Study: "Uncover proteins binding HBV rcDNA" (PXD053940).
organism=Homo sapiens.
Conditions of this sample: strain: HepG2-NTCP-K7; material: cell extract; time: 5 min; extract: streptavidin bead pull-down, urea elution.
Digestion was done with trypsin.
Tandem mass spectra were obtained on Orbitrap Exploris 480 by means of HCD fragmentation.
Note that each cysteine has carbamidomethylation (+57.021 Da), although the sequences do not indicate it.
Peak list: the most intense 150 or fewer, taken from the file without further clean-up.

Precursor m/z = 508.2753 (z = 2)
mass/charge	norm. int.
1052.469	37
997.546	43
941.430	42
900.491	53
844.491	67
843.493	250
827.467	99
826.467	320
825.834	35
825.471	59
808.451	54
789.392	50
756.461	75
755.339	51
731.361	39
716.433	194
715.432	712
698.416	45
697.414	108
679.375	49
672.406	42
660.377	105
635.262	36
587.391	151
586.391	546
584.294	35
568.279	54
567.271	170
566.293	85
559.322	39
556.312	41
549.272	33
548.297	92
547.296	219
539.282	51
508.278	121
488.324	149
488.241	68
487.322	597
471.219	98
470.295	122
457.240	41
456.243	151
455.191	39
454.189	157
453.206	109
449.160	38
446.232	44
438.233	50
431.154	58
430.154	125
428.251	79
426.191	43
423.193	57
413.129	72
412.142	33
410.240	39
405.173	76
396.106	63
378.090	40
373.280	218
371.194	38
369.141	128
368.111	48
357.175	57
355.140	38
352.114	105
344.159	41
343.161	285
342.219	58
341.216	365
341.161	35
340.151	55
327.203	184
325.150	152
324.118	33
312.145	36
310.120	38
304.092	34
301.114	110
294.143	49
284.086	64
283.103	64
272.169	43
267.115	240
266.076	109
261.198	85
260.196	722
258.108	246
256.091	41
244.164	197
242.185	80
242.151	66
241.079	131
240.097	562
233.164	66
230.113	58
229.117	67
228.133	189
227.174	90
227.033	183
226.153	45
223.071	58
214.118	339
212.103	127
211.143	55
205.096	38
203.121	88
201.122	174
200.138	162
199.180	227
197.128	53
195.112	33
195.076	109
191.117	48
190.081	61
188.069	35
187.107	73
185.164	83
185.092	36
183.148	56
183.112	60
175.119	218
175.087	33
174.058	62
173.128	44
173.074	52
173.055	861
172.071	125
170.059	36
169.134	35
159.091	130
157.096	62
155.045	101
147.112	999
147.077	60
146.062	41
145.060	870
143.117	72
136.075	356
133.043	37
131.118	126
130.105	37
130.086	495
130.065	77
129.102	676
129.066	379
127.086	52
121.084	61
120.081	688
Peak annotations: 129.102 y1-H2O | 130.086 y1-NH3 | 130.105 y1-H2O isotope | 145.060 a1 | 146.062 a1 isotope | 147.112 y1 | 173.055 b1 | 174.058 b1 isotope | 199.180 internal IL-CO | 200.138 internal NI-CO | 201.122 internal EV-CO | 214.118 internal VN | 227.174 internal IL | 228.133 internal NI | 229.117 internal EV | 230.113 internal QE-CO | 240.097 internal QE-H2O | 242.185 y2-H2O | 244.164 y4++ | 258.108 internal QE | 260.196 y2 | 261.198 y2 isotope | 283.103 b2-H2O | 284.086 b2-NH3 | 301.114 b2 | 325.150 internal EVN-H2O | 327.203 internal VNI | 341.216 internal NIL | 342.219 internal NIL isotope | 343.161 internal EVN | 357.175 internal QEV | 373.280 y3 | 412.142 b3-H2O | 413.129 b3-NH3 | 430.154 b3 | 431.154 b3 isotope | 456.243 internal EVNI | 470.295 y4-NH3 | 471.219 internal QEVN | 487.322 y4 | 488.324 y4 isotope | 586.391 y5 | 587.391 y5 isotope | 715.432 y6 | 716.433 y6 isotope | 826.467 y7-NH3 | 827.467 y7-NH3 isotope | 843.493 y7 | 844.491 y7 isotope
Match: [+43.0058]-EQEVNILK (probable, 90%)
Modified residues: carbamylation on the N-terminus
Calculated monoisotopic mass: 1014.5346 Da
Precursor mass error: +1.4 ppm
Explained intensity: 61%
Protein match: Myosin-9 (MYH9, P35579)
Location: 1166-1173
Residues whose order the peaks leave open: none